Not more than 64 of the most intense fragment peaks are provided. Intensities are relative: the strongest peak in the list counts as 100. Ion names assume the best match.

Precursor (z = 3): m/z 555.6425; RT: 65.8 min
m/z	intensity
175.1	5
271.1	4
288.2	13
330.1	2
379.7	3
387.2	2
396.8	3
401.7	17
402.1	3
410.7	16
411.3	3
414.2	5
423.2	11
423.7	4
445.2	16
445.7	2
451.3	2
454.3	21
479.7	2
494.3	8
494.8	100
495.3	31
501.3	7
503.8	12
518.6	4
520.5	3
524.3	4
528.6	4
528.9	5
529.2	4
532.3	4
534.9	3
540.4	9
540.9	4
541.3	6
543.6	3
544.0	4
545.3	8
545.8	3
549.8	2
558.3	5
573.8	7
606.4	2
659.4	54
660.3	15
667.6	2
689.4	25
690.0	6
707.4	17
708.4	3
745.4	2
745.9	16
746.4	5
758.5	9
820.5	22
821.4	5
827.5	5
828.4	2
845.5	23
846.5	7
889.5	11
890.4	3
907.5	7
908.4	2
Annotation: {"y1 +R": 175.1, "y2 +L": 288.2, "y3 +V": 387.2, "y4 +N": 501.3, "y5 +G": 558.3, "y6 +T": 659.4, "y7 +V": 758.5, "y7²⁺": 379.7, "y8 +S": 845.5, "y8²⁺": 423.2, "b3 +(+304.21)-GED": 606.4, "b4 +T": 707.4, "b5 +I": 820.5, "b5²⁺": 410.7, "b6 +S": 907.5, "b6²⁺": 454.3, "b7²⁺ +V": 503.8, "b12²⁺": 745.9, "y5-H2O": 540.4, "b6-H2O": 889.5, "b6-H2O²⁺": 445.2, "b7-H2O²⁺": 494.8, "b4-H2O or b11²⁺": 689.4, "y6+i": 660.3, "b4+i": 708.4, "b5+i": 821.4, "y8+i": 846.5, "b6-H2O+i": 890.4, "b6+i": 908.4}
Potential peptides:
1. (+304.21)-GEDTISVTGNVLR (99%)
Modifications: a TMTpro tag on the N-terminus
Elemental formula: C64[13C]7H122N18[15N]2O25
Calculated mass: 1663.9066 Da
Error: -0.5 ppm
Backbone bonds with an ion: 10 of 12
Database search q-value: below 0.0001
Source protein: Isocitrate dehydrogenase [NADP] (KY5_1371c, A0A291Q3V9)
Location: 533-545
Protein's organism: Streptomyces formicae
Measured neutral mass: 1663.906 Da
Order not fixed by the main ion series: G1-D3

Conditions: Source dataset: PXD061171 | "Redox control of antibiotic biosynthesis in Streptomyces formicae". organism=Streptomyces formicae. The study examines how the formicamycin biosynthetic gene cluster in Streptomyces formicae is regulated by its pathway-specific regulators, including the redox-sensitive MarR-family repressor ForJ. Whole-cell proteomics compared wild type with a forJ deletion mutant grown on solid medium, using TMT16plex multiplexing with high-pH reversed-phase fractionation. Recorded for this sample: material: whole-cell biomass; medium: SFM agar; time: 5 days growth. Digestion of the proteins employed trypsin. Instrument used: Orbitrap Eclipse. Fragmentation used: CID. Low-resolution MS/MS; allow 0.5 m/z on fragment masses.